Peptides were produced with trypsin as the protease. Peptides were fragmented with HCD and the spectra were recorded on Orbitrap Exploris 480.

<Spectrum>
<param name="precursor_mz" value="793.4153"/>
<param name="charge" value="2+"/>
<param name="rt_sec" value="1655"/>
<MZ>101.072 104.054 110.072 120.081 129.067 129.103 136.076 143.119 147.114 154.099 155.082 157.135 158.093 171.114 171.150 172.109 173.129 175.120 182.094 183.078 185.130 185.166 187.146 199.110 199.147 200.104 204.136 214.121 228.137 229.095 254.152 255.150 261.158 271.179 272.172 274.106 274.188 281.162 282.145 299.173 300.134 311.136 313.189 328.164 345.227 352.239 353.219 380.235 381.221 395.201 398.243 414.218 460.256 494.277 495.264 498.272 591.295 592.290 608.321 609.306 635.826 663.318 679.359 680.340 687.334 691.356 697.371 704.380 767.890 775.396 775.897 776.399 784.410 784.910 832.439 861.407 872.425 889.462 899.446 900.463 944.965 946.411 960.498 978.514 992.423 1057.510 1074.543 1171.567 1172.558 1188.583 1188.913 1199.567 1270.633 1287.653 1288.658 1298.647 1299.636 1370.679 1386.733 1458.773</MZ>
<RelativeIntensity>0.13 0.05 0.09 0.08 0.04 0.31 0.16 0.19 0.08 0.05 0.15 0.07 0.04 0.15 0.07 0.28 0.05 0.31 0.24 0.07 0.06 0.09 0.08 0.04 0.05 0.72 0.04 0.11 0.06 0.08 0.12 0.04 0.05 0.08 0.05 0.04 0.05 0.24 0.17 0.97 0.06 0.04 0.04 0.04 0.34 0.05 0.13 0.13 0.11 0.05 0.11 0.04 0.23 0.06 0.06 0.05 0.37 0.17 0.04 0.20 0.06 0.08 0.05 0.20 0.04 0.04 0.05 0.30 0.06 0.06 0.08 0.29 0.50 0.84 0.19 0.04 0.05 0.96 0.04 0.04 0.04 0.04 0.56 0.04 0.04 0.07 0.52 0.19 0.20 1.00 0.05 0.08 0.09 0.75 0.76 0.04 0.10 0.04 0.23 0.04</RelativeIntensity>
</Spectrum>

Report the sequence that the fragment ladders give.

Since the precursor at m/z 793.4153 has charge 2+, its neutral mass is 1584.816 Da.

y series, read from the C-terminus, starting from water plus a proton (19.018):
y1 175.120: +156.102 = R
y2 274.188: +99.068 = V
y3 345.227: +71.039 = A
y4 460.256: +115.029 = D
y5 591.295: +131.039 = M
y6 704.380: +113.085 = L/I
y7 832.439: +128.059 = Q
y8 889.462: +57.023 = G
y9 960.498: +71.036 = A
y10 1074.543: +114.045 = N
y11 1188.583: +114.040 = N
y12 1287.653: +99.070 = V
y13 1386.733: +99.080 = V
Taking the last y ion from MH+ leaves 199.09 = a gap that could be A + Q

b series read N-terminus first; origin at a proton (1.007):
b2 200.104: +199.097 = a gap that could be A + Q
b3 299.173: +99.069 = V
b4 398.243: +99.070 = V
b(n) 697.371: +299.128 = unidentified residues

Putting the steps together: <gap 199.097>VVNNAGQLMDAVR. This is not a full sequence. L stands for leucine or isoleucine, which have the same mass.

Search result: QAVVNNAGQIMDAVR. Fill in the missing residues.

199.097 Da is QA, whose residues add up to 199.096.
Peptide mass: 1584.804 Da (calculated).

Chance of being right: 0.99
Explained peaks: {"1188.58": "y11", "299.17": "b3", "889.46": "y8", "784.91": "parent-H2O^2 iso1", "1288.66": "y12 iso1", "1287.65": "y12", "200.10": "b2", "960.50": "y9", "1074.54": "y10", "784.41": "parent-H2O^2", "591.30": "y5", "345.23": "y3", "175.12": "y1", "704.38": "y6", "172.11": "a2", "182.09": "b2-H2O", "281.16": "b3-H2O", "1386.73": "y13", "460.26": "y4", "680.34": "b7-NH3", "609.31": "b6-NH3", "1171.57": "y11-NH3", "832.44": "y7", "143.12": "internal AV-CO", "282.15": "b3-NH3", "171.11": "internal AV", "380.24": "b4-H2O", "101.07": "a1", "214.12": "internal VN", "398.24": "b4", "1270.63": "y12-NH3", "229.10": "internal NN", "271.18": "a3", "1057.51": "y10-NH3", "183.08": "b2-NH3", "171.15": "internal VV-CO", "495.26": "b5-NH3", "300.13": "internal NNA", "494.28": "b5-H2O", "104.05": "immonium M", "872.43": "y8-NH3", "199.15": "internal VV", "274.19": "y2", "679.36": "b7-H2O", "697.37": "b7", "129.07": "internal AG", "328.16": "internal VNN", "608.32": "b6-H2O", "978.51": "b10-NH3", "158.09": "y1-NH3", "313.19": "internal VVN"}